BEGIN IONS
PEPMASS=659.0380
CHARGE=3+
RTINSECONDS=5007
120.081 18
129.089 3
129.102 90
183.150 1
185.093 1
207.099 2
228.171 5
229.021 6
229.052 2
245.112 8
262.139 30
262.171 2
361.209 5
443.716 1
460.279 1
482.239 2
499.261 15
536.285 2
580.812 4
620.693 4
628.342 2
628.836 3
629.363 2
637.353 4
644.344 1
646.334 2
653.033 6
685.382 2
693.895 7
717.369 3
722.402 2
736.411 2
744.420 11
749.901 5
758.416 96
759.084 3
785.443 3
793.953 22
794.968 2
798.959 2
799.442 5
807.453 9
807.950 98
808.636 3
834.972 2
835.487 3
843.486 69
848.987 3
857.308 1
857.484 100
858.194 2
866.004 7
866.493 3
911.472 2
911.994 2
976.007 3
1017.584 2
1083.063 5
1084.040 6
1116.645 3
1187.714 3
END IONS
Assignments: immonium F 120.081, int(VK) 228.171, y_2-NH3 245.112, y_2 262.139, y_3 361.209, y_4 460.279, b_4-NH3 482.239, b_4 499.261, b_10 2+ 580.812, b_11-H2O 2+ 628.342, b_11-NH3 2+ 628.836, b_11 2+ 637.353, b_5 646.334, precursor-H2O 3+ 653.033, y_6-NH3 685.382, b_12 2+ 693.895, b_6 717.369, b_13-NH3 2+ 749.901, b_13 2+ 758.416, b_14-NH3 2+ 799.442, b_14 2+ 807.950, b_15 2+ 857.484
Proposed sequence: RLNDFASTVRILEVVKD (0.99)
Precursor mass error: +1.2 ppm
Matched intensity: 59%
Bonds covered: 9 of 16
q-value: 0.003
Residues the ladder does not order: R1-D4, S7-R10, K16-D17

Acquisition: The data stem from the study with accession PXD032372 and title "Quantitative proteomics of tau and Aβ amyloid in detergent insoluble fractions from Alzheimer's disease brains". Source species: Homo sapiens. Experimental condition: material: frontal cortex; clinical group: Alzheimer's disease. Protein cleavage by Lys-N. Peptides were fragmented with HCD and the spectra were recorded on Orbitrap Eclipse.